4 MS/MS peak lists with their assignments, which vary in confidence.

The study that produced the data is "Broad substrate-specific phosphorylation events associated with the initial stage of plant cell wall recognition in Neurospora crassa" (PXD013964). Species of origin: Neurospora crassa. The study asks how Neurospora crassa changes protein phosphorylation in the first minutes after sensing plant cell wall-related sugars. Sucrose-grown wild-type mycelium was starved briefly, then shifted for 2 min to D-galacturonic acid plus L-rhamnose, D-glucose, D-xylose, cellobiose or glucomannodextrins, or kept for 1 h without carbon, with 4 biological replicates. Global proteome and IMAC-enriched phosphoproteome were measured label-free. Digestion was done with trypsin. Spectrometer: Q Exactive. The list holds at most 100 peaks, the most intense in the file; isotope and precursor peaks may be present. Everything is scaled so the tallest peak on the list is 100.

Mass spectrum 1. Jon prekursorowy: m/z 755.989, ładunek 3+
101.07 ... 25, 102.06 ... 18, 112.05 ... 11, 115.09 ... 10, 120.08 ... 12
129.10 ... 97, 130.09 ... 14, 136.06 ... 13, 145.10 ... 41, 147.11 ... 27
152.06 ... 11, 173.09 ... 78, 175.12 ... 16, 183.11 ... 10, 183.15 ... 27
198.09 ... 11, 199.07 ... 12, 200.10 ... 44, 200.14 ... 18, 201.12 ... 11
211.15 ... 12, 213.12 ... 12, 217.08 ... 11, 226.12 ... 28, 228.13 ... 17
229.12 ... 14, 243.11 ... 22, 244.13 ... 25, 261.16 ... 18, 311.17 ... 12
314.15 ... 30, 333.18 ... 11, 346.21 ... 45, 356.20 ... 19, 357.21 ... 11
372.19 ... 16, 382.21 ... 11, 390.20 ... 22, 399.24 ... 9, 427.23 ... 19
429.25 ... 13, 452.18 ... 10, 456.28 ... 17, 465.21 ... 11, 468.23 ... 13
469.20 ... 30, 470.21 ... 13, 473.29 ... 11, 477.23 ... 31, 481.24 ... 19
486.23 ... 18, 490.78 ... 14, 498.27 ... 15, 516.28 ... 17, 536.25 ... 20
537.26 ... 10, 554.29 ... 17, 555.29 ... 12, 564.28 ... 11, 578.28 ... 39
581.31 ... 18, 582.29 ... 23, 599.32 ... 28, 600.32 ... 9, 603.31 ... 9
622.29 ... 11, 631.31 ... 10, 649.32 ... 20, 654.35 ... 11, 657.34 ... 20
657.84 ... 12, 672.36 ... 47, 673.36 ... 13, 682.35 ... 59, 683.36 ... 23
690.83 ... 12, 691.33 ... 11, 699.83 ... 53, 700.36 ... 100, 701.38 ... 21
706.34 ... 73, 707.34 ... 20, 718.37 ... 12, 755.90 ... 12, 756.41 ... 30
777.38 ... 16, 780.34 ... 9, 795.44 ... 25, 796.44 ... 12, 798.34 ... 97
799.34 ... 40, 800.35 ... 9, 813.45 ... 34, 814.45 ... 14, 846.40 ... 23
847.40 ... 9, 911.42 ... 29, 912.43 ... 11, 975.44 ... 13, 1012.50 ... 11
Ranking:
#1 KVEVSEPLS(+79.97)GSES(+79.97)AGATSGGEK, probability 0.65
#2 KVEVSEPLSGS(+79.97)ES(+79.97)AGATSGGEK, probability 0.30
The doubt is over which residue is modified.
Protein match: Signal sequence receptor alpha chain (NCU01146, Q1K756)
Interpreted peaks (top candidate): [(102.06, "imm. E"), (129.10, "y1-H2O"), (130.09, "y1-NH3"), (147.11, "y1"), (200.10, "internal AGA"), (211.15, "b2-NH3"), (333.18, "y3"), (357.21, "b3"), (372.19, "y4-H2O"), (390.20, "y4"), (456.28, "b4"), (477.23, "y5"), (578.28, "y6"), (631.31, "y7-H2O"), (649.32, "y7"), (654.35, "b6-H2O"), (672.36, "b6"), (673.36, "b6 13C"), (706.34, "y8"), (707.34, "y8 13C"), (777.38, "y9"), (846.40, "y10-H3PO4"), (847.40, "y10-H3PO4 13C"), (975.44, "y11-H3PO4")]

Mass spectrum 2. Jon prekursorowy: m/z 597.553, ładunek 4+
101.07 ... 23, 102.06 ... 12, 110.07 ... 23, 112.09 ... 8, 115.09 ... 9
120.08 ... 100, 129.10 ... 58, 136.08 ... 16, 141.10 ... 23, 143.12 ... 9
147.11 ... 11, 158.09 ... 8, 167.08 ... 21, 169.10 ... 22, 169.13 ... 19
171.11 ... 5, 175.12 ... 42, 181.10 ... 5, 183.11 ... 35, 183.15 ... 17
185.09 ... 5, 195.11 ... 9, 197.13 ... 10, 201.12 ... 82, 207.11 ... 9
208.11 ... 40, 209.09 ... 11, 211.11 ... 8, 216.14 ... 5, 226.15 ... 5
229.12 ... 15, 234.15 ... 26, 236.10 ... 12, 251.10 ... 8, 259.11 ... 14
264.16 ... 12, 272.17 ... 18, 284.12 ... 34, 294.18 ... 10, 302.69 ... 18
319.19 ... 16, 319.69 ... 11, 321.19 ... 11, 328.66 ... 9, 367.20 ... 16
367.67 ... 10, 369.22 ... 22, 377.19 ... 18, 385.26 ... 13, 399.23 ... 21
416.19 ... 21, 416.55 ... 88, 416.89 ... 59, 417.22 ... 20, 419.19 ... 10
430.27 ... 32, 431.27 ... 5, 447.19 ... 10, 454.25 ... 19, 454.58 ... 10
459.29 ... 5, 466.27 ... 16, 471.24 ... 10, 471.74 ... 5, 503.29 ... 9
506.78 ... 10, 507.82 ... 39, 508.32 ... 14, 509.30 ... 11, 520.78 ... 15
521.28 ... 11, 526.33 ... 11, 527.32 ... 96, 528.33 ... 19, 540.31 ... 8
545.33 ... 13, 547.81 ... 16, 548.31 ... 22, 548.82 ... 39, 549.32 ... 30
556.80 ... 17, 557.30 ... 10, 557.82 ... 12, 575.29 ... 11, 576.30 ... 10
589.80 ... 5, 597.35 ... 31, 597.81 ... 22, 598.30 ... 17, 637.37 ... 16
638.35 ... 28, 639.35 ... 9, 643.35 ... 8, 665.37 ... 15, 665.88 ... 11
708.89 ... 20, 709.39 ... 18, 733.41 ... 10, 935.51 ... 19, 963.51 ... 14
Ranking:
#1 EVPADYKPPTAVSS(+79.97)PIQPPVSK, probability 0.25
#2 EVPADY(+79.97)KPPTAVSSPIQPPVSK, probability 0.25
#3 EVPADYKPPTAVS(+79.97)SPIQPPVSK, probability 0.20
#4 EVPADYKPPT(+79.97)AVSSPIQPPVSK, probability 0.20
The doubt is over which residue is modified.
Protein match: Coronin (crn, Q7RXM4)
Interpreted peaks (top candidate): [(101.07, "imm. Q"), (102.06, "a1"), (129.10, "y1-H2O"), (136.08, "imm. Y"), (147.11, "y1"), (201.12, "a2"), (211.11, "b2-H2O"), (216.14, "y2-H2O"), (229.12, "b2"), (234.15, "y2"), (264.16, "y5++"), (284.12, "internal PAD"), (294.18, "internal PPV"), (319.19, "y6-H2O++"), (319.69, "y6-H2O++ 13C"), (367.20, "internal PPTA"), (430.27, "y4"), (431.27, "y4 13C"), (447.19, "internal PADY"), (466.27, "internal PPTAV"), (509.30, "y5-H2O"), (527.32, "y5"), (528.33, "y5 13C"), (575.29, "internal PADYK"), (637.37, "y6-H2O"), (638.35, "y6-NH3"), (639.35, "y6-NH3 13C")]

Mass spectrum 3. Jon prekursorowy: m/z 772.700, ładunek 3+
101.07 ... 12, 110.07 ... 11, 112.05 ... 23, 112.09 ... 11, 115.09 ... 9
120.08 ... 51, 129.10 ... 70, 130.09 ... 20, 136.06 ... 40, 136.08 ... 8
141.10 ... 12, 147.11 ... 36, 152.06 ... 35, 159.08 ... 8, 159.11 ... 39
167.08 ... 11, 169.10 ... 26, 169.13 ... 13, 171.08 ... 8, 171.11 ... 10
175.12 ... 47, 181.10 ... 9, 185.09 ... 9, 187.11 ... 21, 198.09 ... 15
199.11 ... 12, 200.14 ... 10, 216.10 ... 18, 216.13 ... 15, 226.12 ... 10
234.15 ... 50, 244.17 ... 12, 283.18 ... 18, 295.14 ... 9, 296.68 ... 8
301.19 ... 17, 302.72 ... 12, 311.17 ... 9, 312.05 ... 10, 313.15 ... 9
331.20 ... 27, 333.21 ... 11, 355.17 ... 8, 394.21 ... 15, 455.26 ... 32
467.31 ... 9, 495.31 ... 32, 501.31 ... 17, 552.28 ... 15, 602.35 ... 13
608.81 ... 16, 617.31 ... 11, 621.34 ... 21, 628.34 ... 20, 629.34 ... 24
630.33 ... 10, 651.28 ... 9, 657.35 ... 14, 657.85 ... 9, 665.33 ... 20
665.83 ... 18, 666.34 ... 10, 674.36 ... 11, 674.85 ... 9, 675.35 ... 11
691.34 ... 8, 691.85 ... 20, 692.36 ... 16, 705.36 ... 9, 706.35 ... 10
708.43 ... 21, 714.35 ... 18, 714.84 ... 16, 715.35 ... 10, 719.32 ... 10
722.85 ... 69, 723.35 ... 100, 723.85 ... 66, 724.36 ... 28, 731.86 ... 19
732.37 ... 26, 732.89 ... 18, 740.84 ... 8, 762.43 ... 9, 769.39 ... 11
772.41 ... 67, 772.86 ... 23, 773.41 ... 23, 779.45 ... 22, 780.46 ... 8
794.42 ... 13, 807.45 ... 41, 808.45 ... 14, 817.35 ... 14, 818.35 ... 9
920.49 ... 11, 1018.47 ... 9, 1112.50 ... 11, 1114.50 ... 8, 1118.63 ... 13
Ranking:
#1 GRLPAPSQPVS(+79.97)QPTTPS(+79.97)PGPGK, probability 0.85
Chemical formula: C94H156N28O36P2
Protein match: non-specific serine/threonine protein kinase (stk-38, Q7SBC1)
Interpreted peaks: [(101.07, "imm. Q"), (112.09, "imm. R-NH3"), (129.10, "y1-H2O"), (130.09, "y1-NH3"), (147.11, "y1"), (187.11, "y2-NH3"), (283.18, "y3-H2O"), (296.68, "b6++"), (301.19, "y3"), (311.17, "y7-H3PO4++"), (331.20, "b7-H2O++"), (455.26, "y5"), (467.31, "a5"), (495.31, "b5"), (621.34, "y7-H3PO4"), (719.32, "y7"), (779.45, "a8"), (780.46, "a8 13C"), (807.45, "b8"), (808.45, "b8 13C"), (920.49, "y10-H3PO4"), (1018.47, "y10")]

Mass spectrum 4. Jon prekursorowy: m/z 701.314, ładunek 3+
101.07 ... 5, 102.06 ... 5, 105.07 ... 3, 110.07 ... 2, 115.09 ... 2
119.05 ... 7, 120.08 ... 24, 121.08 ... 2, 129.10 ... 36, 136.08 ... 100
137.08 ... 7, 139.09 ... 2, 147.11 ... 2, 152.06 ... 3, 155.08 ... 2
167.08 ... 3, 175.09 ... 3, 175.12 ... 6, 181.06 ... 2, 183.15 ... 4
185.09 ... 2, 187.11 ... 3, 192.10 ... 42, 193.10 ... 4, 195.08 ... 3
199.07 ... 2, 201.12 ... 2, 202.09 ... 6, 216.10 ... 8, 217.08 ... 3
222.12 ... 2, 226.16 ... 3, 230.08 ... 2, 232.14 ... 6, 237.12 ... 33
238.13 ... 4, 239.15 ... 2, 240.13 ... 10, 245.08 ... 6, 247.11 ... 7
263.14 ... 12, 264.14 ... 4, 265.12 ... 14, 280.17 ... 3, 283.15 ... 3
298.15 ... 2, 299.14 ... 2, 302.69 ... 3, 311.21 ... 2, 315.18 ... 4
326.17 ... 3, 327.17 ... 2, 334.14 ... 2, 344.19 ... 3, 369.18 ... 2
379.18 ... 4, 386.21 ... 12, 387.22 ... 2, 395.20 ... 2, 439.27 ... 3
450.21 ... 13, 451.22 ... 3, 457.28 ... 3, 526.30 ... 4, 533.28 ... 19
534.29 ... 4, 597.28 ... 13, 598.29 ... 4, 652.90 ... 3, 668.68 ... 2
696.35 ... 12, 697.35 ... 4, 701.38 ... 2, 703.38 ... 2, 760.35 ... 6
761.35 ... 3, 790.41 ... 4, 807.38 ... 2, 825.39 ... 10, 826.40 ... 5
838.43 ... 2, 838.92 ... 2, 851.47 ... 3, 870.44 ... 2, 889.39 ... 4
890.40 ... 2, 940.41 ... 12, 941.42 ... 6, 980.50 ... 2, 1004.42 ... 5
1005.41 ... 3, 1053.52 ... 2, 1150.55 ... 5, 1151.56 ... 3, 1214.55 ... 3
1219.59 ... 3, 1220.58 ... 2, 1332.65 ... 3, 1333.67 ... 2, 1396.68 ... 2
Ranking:
#1 YTSQKLS(+79.97)PLDEYFAM(+15.99)GR, probability 0.95
Chemical formula: C90H137N22O32PS
Protein match: 5-methyltetrahydropteroyltriglutamate--homocysteine S-methyltransferase (met-8, Q1K5P6)
Interpreted peaks: [(101.07, "imm. Q"), (102.06, "imm. E"), (120.08, "imm. F"), (121.08, "imm. F 13C"), (136.08, "imm. Y"), (137.08, "imm. Y 13C"), (175.12, "y1"), (216.10, "internal SQ"), (217.08, "internal DE-CO"), (232.14, "y2"), (237.12, "a2"), (238.13, "a2 13C"), (245.08, "internal DE"), (247.11, "b2-H2O"), (265.12, "b2"), (299.14, "y5++"), (315.18, "y3-CH4SO"), (326.17, "internal PLD"), (334.14, "b3-H2O"), (379.18, "y3"), (386.21, "y4-CH4SO"), (387.22, "y4-CH4SO 13C"), (450.21, "y4"), (451.22, "y4 13C"), (457.28, "internal SQKL"), (533.28, "y5-CH4SO"), (534.29, "y5-CH4SO 13C"), (597.28, "y5"), (696.35, "y6-CH4SO"), (697.35, "y6-CH4SO 13C"), (703.38, "b6-H2O"), (760.35, "y6"), (761.35, "y6 13C"), (790.41, "b7-H3PO4"), (825.39, "y7-CH4SO"), (826.40, "y7-CH4SO 13C"), (889.39, "y7"), (940.41, "y8-CH4SO"), (941.42, "y8-CH4SO 13C"), (1004.42, "y8"), (1005.41, "y8 13C"), (1150.55, "y10-CH4SO"), (1151.56, "y10-CH4SO 13C"), (1214.55, "y10")]